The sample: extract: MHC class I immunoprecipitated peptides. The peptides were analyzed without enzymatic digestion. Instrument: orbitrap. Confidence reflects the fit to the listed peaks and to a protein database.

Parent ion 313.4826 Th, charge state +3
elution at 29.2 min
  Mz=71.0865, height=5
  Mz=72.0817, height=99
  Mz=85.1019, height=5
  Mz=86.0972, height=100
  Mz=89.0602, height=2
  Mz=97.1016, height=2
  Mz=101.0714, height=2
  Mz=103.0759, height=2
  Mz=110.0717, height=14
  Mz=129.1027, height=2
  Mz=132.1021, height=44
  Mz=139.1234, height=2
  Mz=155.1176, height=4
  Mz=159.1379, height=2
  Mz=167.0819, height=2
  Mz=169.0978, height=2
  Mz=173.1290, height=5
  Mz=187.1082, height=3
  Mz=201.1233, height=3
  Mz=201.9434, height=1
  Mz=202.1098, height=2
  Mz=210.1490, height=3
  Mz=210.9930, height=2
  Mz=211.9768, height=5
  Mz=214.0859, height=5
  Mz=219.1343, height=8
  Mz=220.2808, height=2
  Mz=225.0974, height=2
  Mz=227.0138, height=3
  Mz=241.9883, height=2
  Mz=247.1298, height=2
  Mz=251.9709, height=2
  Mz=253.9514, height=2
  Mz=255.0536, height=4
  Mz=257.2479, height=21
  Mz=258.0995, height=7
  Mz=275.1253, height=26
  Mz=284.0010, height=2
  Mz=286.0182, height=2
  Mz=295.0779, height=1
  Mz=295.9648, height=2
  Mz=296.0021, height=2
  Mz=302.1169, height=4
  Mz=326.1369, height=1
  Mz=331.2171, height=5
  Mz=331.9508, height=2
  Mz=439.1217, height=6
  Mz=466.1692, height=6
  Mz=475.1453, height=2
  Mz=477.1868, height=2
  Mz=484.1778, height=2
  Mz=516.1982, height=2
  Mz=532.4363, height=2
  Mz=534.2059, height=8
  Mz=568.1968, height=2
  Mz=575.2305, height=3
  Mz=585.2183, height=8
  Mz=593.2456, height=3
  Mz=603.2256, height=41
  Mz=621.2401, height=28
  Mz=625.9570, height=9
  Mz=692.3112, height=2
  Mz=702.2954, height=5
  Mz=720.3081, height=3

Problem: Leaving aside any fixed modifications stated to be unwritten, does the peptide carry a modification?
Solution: No reportable modification.

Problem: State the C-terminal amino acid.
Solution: Leucine or isoleucine (L/I)

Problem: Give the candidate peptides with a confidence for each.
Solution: HHSDGSVSL - 0.99

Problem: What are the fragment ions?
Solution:
ion	m/z
y1+	132.1021
y2+	219.1343
b2+	275.1253
b4+	477.1868
b5+	534.2059
b6+	621.2401
b7+	720.3081
y2-H2O+	201.1233
b5-H2O+	516.1982
b6-H2O+	603.2256
b6-H2O++	302.1169
b7-H2O+	702.2954
a2+	247.1298
a6+	593.2456
a7+	692.3112
int(SV-H2O)	169.0978
int(SV)	187.1082
int(HS)	225.0974
imm(V)	72.0817
imm(L/I)	86.0972
imm(H)	110.0717

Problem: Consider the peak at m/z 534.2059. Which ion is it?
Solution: The peak at m/z 534.2059 belongs to b5+, i.e. the first 5 residues (HHSDG), charge 1+.

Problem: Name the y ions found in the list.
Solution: y1 and y2.